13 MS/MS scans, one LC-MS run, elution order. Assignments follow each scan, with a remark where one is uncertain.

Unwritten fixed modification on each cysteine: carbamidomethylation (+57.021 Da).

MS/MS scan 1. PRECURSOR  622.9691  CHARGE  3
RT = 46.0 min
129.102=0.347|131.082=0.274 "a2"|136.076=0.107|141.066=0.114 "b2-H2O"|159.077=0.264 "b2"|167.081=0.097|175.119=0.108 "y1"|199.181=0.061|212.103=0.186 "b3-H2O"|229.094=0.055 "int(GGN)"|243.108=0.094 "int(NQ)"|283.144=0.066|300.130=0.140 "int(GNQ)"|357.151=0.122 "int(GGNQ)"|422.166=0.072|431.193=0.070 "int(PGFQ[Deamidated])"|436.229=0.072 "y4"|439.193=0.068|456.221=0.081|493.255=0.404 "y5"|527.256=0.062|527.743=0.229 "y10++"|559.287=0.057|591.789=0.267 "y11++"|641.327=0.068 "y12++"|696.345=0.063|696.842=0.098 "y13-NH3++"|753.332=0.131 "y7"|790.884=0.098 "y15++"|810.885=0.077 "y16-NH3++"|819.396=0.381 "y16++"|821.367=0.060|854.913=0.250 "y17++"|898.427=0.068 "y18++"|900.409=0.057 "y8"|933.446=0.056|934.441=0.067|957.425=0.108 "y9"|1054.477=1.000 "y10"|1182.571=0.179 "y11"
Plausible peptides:
* ASAGGNQVKPGFQ[Deamidated]MGGGFR (confidence 0.95)
Modified residues: deamidation on Q13 | Elemental formula: C80H123N25O25S | Protein match: Manganese stabilising protein (PsbO, D8LG03) | Protein's organism: Ectocarpus siliculosus

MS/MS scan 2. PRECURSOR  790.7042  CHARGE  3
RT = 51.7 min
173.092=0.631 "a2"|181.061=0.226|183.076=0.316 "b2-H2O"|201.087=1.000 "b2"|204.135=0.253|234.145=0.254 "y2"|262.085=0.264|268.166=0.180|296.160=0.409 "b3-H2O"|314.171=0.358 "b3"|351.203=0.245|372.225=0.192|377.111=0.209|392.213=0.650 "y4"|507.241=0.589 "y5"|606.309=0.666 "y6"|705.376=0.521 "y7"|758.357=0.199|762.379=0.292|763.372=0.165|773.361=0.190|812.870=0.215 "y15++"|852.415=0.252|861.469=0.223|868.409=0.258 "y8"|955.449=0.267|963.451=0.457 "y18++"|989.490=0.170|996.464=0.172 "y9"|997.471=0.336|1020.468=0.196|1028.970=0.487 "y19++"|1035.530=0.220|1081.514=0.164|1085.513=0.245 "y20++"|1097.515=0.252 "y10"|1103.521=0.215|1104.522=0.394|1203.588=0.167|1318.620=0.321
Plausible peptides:
* EALMTTVHAM[Oxidation]TATQM[Dioxidation]VVDGTSK (confidence 0.85)
* EALMTTVH[Oxidation]AMTATQM[Dioxidation]VVDGTSK (confidence 0.05)
Modified residues: oxidation on M10 and dioxidation on M15 | Elemental formula: C96H164N26O37S3 | Protein match: Glyceraldehyde-3-phosphate dehydrogenase (GAP, D7FSU9) | Protein's organism: Ectocarpus siliculosus

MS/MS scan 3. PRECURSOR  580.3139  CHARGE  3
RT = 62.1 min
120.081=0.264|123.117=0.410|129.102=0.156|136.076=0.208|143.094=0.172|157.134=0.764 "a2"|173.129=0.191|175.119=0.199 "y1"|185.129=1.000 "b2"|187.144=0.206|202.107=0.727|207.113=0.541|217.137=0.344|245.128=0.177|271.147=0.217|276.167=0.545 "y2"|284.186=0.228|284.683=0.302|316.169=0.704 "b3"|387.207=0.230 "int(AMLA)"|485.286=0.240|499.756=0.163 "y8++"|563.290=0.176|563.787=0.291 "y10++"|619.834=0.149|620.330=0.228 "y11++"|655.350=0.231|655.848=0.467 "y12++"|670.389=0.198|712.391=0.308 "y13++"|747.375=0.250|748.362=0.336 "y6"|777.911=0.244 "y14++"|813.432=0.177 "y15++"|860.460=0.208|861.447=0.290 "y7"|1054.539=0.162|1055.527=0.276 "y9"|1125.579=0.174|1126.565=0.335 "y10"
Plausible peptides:
* IAMLAIAGHLTQQN[Deamidated]TR (confidence 0.90)
* IAMLAIAGHLTQQ[Deamidated]NTR (confidence 0.05)
Modified residues: deamidation on N14 | Elemental formula: C74H127N23O23S

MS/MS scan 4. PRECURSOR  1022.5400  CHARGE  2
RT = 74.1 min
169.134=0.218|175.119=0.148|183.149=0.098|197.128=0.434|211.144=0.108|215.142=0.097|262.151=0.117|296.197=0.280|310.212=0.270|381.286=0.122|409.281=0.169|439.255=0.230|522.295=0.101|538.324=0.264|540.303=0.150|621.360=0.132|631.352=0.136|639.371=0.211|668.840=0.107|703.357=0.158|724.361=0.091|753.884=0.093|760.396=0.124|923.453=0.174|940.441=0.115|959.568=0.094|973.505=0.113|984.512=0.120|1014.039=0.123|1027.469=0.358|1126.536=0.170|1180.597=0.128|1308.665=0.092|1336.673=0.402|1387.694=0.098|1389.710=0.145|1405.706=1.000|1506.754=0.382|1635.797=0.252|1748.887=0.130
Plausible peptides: unknown

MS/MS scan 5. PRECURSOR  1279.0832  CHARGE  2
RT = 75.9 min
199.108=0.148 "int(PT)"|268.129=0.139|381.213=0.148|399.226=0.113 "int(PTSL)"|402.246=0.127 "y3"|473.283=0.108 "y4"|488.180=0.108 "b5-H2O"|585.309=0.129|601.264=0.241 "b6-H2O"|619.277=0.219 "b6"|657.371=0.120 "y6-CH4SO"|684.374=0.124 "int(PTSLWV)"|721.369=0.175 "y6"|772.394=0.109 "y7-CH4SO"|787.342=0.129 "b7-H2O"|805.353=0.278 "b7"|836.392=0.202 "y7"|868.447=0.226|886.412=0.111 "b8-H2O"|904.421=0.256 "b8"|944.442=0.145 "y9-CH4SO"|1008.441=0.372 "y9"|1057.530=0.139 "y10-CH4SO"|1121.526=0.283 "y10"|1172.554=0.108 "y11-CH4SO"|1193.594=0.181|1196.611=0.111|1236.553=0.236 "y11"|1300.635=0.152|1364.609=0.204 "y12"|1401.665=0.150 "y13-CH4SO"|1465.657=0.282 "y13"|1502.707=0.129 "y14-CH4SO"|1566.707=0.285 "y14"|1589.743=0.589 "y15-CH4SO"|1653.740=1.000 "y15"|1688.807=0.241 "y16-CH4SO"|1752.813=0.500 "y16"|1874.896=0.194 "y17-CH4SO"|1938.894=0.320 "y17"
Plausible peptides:
* GM[Dioxidation]PTSLWVSTTQDLGDDM[Oxidation]TANLR (confidence 0.80)

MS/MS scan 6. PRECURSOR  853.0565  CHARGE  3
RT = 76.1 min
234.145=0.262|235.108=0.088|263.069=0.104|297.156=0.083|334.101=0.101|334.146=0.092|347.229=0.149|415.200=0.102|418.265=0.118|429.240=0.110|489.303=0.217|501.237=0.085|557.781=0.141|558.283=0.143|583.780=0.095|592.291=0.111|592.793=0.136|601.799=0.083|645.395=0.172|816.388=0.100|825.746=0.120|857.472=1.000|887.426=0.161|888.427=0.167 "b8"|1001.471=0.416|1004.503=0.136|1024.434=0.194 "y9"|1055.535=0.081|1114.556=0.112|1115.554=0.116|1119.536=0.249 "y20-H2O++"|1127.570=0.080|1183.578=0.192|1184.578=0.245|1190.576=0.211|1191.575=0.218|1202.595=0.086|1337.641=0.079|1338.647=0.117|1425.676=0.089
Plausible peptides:
* GM[Oxidation]PTSLWVSTTQDLGDDM[Dioxidation]TANLR (confidence 0.25)
* GMPTSLW[Oxidation]VSTTQDLGDDM[Dioxidation]TANLR (confidence 0.10)

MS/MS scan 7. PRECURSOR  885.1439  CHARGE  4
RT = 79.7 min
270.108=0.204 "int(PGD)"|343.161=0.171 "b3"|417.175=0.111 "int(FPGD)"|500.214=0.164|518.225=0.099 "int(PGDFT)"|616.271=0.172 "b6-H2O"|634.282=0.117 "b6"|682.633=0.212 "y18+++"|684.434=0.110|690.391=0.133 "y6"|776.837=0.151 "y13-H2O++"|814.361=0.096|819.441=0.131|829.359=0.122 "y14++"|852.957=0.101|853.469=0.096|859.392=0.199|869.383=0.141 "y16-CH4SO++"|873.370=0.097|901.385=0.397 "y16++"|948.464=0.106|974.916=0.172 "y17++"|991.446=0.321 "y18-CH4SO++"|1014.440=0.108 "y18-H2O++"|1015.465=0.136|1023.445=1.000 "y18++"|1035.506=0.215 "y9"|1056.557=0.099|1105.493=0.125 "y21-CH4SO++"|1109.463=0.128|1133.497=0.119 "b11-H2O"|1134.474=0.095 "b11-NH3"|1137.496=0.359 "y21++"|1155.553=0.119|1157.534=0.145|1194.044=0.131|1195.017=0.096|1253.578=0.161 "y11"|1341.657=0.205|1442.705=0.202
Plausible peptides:
* NVEGSFPGDFTLGGNPFGSSW[Oxidation]DAM[Oxidation]SEETQASKR (confidence 0.40)

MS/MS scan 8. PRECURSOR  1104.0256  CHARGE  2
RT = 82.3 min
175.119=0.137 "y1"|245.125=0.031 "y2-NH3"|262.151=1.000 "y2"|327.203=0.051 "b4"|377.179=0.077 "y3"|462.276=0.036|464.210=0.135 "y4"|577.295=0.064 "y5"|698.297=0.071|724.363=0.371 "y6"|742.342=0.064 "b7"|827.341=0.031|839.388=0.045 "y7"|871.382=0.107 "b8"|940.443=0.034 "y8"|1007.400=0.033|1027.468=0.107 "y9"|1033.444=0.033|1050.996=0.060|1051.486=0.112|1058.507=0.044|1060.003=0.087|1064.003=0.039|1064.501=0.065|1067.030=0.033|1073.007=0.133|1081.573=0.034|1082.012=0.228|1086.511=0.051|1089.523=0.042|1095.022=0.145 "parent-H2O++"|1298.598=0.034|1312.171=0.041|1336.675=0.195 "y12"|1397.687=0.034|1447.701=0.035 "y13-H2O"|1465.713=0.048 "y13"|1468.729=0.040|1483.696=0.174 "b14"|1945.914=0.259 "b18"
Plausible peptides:
* GVIGYTEEPLVSTDFISDSR with a sodium ion in place of a proton (+21.982 Da) (unlocalised) (confidence 0.90)
Protein match: Glyceraldehyde-3-phosphate dehydrogenase (GAP, D7FSU9) | Protein's organism: Ectocarpus siliculosus

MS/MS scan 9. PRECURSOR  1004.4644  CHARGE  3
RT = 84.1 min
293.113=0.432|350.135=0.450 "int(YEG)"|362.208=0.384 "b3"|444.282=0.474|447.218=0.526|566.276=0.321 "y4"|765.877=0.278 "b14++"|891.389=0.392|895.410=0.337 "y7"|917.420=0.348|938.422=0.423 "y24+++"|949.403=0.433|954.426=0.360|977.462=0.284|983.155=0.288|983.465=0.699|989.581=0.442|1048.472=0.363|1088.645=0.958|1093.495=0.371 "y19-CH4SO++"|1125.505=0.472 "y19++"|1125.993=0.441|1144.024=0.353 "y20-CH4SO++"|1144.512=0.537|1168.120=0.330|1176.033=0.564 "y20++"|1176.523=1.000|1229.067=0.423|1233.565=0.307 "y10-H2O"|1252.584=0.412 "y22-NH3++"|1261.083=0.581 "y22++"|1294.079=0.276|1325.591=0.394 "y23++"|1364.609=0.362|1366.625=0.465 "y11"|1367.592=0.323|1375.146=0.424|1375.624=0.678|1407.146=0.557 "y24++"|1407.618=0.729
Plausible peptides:
* VVYEGLTGGLDFLKDDENINSQPFM[Oxidation]R and a calcium ion in place of two protons (+37.947 Da), position not fixed by the fragments (confidence 0.35)

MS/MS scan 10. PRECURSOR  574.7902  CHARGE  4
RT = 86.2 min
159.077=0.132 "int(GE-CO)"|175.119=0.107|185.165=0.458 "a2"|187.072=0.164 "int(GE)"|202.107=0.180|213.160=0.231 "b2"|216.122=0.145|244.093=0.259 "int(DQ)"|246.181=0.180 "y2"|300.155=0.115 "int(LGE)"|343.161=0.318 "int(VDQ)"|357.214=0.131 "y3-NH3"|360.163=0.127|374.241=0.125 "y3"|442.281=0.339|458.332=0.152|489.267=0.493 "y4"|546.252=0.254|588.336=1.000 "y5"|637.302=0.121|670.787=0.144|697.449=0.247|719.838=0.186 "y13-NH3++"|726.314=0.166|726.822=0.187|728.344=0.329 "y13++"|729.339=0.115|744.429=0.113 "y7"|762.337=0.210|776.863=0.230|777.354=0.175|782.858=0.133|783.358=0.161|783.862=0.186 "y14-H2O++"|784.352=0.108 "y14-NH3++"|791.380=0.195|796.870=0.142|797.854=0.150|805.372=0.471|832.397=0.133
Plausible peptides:
* VLGELTVEPDVTFNGVVDQVK and a calcium ion in place of two protons (+37.947 Da), position not fixed by the fragments (confidence 0.40)

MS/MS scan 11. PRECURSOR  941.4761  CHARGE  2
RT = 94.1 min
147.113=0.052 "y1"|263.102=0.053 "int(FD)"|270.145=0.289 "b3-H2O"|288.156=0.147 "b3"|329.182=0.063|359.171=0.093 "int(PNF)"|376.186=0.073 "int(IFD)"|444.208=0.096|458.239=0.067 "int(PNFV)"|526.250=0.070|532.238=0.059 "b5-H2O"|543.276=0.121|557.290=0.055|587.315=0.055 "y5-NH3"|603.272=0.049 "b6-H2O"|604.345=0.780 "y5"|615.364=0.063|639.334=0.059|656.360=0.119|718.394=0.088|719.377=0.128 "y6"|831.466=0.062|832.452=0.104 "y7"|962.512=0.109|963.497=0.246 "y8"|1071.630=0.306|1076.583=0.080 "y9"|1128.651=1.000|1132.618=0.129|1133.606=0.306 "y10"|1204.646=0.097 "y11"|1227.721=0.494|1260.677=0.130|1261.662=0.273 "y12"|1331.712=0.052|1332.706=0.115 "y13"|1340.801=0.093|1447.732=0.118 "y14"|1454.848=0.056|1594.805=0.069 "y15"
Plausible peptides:
* SSIFDAGAGIMLN[Deamidated]PNFVK (confidence 0.98)
Modified residues: deamidation on N13 | Elemental formula: C85H132N20O26S | Protein match: Glyceraldehyde-3-phosphate dehydrogenase (GAP, D7FSU9) | Protein's organism: Ectocarpus siliculosus

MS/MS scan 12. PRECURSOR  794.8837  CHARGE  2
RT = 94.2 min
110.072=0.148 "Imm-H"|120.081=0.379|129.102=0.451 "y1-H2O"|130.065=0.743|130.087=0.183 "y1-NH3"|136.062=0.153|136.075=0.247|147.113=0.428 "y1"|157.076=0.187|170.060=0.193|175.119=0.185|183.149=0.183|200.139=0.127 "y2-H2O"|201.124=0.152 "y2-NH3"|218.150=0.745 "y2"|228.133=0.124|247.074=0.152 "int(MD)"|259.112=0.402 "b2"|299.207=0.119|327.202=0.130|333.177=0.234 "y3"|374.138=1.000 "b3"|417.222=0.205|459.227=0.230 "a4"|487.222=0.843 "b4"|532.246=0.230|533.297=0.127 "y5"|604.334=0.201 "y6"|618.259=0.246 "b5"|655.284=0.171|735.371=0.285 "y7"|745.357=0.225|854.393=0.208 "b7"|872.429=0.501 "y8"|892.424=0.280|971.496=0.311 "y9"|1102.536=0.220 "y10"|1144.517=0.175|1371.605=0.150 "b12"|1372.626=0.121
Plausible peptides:
* [Formyl]-VMDLMVHMATVDAK (confidence 0.90)
Modified residues: formylation on the N-terminus | Elemental formula: C67H113N17O21S3 | Protein match: Glyceraldehyde-3-phosphate dehydrogenase (GAP, D7FSU9) | Protein's organism: Ectocarpus siliculosus

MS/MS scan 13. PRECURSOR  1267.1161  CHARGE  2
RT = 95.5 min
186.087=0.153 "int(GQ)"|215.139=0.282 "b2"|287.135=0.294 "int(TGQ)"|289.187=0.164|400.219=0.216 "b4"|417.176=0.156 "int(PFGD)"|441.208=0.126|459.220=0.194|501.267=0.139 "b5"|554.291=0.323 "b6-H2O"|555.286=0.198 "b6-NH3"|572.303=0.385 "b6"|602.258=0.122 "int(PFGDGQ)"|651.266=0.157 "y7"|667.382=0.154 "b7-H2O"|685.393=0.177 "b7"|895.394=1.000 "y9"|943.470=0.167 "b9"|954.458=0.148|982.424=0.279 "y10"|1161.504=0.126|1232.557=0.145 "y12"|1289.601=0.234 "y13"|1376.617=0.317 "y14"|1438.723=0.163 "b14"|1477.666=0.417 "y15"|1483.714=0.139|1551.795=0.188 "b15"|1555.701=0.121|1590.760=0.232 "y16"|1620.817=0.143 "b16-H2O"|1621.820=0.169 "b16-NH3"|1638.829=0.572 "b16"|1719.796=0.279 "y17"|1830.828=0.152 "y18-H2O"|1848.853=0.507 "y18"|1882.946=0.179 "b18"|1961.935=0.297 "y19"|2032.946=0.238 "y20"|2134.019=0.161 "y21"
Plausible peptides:
* LTGQTAIEQ[Deamidated]LTSGHLSPFGDGQGAF (confidence 0.99)
Modified residues: deamidation on Q9 | Elemental formula: C111H169N29O39 | Protein match: Light harvesting complex protein (LHCP29, D7FPU8) | Protein's organism: Ectocarpus siliculosus

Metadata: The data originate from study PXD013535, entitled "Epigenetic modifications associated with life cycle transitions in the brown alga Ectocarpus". Organism: Ectocarpus siliculosus. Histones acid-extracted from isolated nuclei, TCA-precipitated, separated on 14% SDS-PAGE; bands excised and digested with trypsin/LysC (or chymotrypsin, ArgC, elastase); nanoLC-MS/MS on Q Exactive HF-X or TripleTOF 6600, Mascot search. The sample: strain: Ec32; material: histones from isolated nuclei; extract: acid-extracted histones, SDS-PAGE gel band, protease digest. Enzyme: trypsin. Acquired on Q Exactive HF-X with HCD.